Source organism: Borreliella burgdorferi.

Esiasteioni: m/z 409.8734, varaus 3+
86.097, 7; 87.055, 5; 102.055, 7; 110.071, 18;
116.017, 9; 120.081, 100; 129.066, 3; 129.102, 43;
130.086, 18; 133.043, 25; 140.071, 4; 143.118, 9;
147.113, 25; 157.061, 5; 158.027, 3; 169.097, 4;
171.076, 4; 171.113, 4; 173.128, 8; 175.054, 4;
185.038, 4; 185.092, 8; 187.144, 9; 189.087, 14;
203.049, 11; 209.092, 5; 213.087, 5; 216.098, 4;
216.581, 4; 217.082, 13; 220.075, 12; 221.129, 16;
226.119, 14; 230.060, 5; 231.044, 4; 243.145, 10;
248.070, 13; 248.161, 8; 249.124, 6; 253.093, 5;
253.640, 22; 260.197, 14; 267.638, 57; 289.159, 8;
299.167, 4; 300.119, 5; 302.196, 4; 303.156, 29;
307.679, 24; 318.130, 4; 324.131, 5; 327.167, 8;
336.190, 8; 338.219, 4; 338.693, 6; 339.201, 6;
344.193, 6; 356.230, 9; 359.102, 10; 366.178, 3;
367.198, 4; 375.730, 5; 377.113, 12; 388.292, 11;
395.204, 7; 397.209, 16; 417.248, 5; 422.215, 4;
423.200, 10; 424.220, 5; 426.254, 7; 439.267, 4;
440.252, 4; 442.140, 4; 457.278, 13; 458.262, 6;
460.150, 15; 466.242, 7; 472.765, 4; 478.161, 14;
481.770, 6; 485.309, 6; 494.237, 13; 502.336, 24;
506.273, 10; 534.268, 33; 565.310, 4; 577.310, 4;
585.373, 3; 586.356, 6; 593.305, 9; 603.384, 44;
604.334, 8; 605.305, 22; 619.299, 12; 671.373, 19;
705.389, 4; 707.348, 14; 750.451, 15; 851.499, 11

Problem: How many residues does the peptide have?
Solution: It has 10 residues.

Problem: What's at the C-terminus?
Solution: Lysine, symbol K.

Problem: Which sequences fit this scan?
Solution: C[Carbamidomethyl]SETFTNKLK (0.99)

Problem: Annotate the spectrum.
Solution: {"86.10": "L/I immonium", "87.06": "N immonium", "102.06": "E immonium", "120.08": "F immonium", "129.10": "y(1)-H2O", "130.09": "y(1)-NH3", "133.04": "a(1)", "147.11": "y(1)", "220.08": "a(2)", "230.06": "b(2)-H2O", "248.07": "b(2)", "260.20": "y(2)", "300.12": "internal SET-H2O", "302.20": "y(5)^2+", "318.13": "internal SET", "344.19": "internal TNK", "356.23": "internal NKL", "359.10": "b(3)-H2O", "375.73": "y(6)^2+", "377.11": "b(3)", "388.29": "y(3)", "417.25": "y(7)-H2O^2+", "426.25": "y(7)^2+", "457.28": "internal TNKL", "460.15": "b(4)-H2O", "478.16": "b(4)", "481.77": "y(8)-H2O^2+", "485.31": "y(4)-NH3", "502.34": "y(4)", "585.37": "y(5)-H2O", "586.36": "y(5)-NH3", "603.38": "y(5)", "750.45": "y(6)", "851.50": "y(7)"}

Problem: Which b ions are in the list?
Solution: b2, b3 and b4.

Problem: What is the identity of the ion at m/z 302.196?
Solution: It is y(5)^2+ at m/z 302.196: the last 5 residues (TNKLK), charge 2+.

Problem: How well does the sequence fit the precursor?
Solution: Referenced to the computed m/z of 409.8728, the error is +1.5 ppm.